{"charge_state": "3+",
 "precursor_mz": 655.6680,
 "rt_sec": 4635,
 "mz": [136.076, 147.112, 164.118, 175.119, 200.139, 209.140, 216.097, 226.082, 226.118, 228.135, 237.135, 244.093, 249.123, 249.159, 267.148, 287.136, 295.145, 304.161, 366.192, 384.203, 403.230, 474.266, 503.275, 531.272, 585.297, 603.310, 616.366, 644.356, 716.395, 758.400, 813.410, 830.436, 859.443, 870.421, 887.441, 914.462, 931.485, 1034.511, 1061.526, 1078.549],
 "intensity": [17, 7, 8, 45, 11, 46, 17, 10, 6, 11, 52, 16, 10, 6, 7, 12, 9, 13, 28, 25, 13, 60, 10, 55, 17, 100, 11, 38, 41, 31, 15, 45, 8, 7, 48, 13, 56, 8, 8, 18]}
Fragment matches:
175.119,y1 +R
304.161,y2 +E
403.230,y3 +V
474.266,y4 +A
603.310,y5 +E
716.395,y6 +I
830.436,y7 +N
931.485,y8 +T
1078.549,y9 +F
914.462,y15++
237.135,b2 +HV
384.203,b3 +F
531.272,b4 +F
644.356,b5 +I
758.400,b6 +N
887.441,b7 +E
1034.511,b8 +F
287.136,y2-NH3
585.297,y5-H2O
813.410,y7-NH3
1061.526,y9-NH3
366.192,b3-H2O
870.421,b7-NH3
209.140,a2
503.275,a4
859.443,a7
200.139,internal IN-CO
216.097,internal TN
226.082,internal NE-H2O
228.135,internal IN
244.093,internal NE
249.123,internal FT
267.148,internal FF-CO
295.145,internal FF
Likeliest peptide: HVFFINEFTNIEAVER (prob. 0.99)
Modifications: none
Chemical formula: C91H133N23O26
Precursor error: +1.5 ppm
Bond coverage: 15 of 15
Source protein: Uncharacterized protein (DPMN_149689, A0A9D4FD58)
Protein positions: 271-286
Measured neutral mass: 1963.982 Da
Residues whose order the peaks leave open: none

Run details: Taxonomy: Dreissena polymorpha. Protease: trypsin. Source instrument: Q Exactive HF.